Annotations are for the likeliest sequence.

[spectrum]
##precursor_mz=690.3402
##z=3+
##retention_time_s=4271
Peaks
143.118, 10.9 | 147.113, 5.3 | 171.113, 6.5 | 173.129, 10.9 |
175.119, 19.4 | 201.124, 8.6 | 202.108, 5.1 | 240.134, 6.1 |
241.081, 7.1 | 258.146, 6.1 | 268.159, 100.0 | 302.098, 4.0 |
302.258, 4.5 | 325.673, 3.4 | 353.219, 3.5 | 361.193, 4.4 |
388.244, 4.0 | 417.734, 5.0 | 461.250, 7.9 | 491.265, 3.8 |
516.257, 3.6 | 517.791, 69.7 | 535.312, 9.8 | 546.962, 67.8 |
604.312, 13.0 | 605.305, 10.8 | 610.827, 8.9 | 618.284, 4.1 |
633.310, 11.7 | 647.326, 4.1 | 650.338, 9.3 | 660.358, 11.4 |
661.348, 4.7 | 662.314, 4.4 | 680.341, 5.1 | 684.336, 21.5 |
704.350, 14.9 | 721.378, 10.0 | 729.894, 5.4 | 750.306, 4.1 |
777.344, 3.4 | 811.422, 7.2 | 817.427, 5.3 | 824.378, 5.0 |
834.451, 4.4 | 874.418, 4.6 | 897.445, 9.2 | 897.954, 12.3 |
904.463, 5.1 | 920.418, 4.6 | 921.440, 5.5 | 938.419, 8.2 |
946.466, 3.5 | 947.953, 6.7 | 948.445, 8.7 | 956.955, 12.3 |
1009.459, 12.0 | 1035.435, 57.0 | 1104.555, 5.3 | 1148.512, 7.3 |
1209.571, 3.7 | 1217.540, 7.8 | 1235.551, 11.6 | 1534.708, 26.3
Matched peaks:
y1: 175.119
y3: 388.244
y4: 535.312
y4(2+): 268.159
y5: 650.338
y5(2+): 325.673
y6: 721.378
y6(2+): 361.193
y7: 834.451
y7(2+): 417.734
y8(2+): 461.250
y9(2+): 517.791
y11(2+): 610.827
y12(2+): 660.358
y16(3+): 604.312
y17(3+): 647.326
b6: 750.306
b8: 920.418
b9: 1035.435
b10: 1148.512
b11: 1235.551
b11(2+): 618.284
b14: 1534.708
b17(2+): 947.953
y5-NH3: 633.310
y6-NH3: 704.350
y7-NH3: 817.427
y8-NH3: 904.463
y13-NH3(2+): 729.894
y14-NH3(2+): 811.422
y16-NH3(2+): 897.445
b2-H2O: 241.081
b11-H2O: 1217.540
prec-H2O(3+): 684.336
int. VA-CO: 143.118
int. VA: 171.113
int. IS-CO: 173.129
int. IS: 201.124
int. EGD: 302.098
y16-NH3(2+) 13C: 897.954
Matches:
* [Acetyl]-SEGDYRVADISLADFGRR (confidence 99%)
PTMs: acetylation on the N-terminus
Elemental formula: C88H137N27O31
Calculated mass: 2067.9974 Da
Share of listed intensity explained: 73%
Bonds covered: 13 of 17
Protein's organism: Ectocarpus siliculosus
Precursor neutral mass: 2067.999 Da
Order not shown by the fragments: G3-R6, G16-R17

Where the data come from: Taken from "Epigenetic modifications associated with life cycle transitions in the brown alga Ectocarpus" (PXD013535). The sample derives from Ectocarpus siliculosus. Conditions of this sample: strain: Ec32; material: histones from isolated nuclei; extract: acid-extracted histones, SDS-PAGE gel band, protease digest. Proteins were proteolysed with trypsin. Data were collected with HCD fragmentation on Q Exactive HF-X.